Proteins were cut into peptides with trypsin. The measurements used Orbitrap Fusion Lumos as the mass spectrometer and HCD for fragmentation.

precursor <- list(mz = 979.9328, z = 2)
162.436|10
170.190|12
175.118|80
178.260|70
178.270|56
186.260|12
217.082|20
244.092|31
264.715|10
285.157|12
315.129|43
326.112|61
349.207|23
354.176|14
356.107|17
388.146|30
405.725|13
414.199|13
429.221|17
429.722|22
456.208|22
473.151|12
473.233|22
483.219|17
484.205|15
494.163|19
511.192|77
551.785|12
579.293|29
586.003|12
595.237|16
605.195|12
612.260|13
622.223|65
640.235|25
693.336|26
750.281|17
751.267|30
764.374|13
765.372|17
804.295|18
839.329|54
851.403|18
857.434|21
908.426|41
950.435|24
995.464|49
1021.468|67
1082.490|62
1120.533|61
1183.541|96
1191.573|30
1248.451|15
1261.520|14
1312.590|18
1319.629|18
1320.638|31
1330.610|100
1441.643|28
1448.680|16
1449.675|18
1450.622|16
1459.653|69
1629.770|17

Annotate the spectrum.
{"y(1) +R": 175.118, "y(2) +C(triox)": 326.112, "y(4) +GQ": 511.192, "y(5) +E": 640.235, "y(7) +AQ": 839.329, "y(11)": 1261.520, "b(2) +NE": 244.092, "b(3) +A": 315.129, "b(9)": 950.435, "b(10) +A": 1021.468, "b(11) +V": 1120.533, "b(12) +A": 1191.573, "b(13) +Q": 1319.629, "b(14) +E": 1448.680, "y(4)-NH3": 494.163, "y(5)-H2O": 622.223, "y(6)-H2O": 750.281, "y(6)-NH3": 751.267, "b(14) isotope": 1449.675}

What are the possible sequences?
NEAIQAAHDAVAQEGQC(triox)R 90%

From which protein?
Ubiquitin carboxyl-terminal hydrolase (UCHL1, A0A096MWM7, Papio anubis), residues 256 to 273.

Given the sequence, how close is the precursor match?
With a calculated m/z of 979.9347, the error comes to -1.9 ppm.

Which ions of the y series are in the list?
y1, y2, y4, y5, y7 and y11.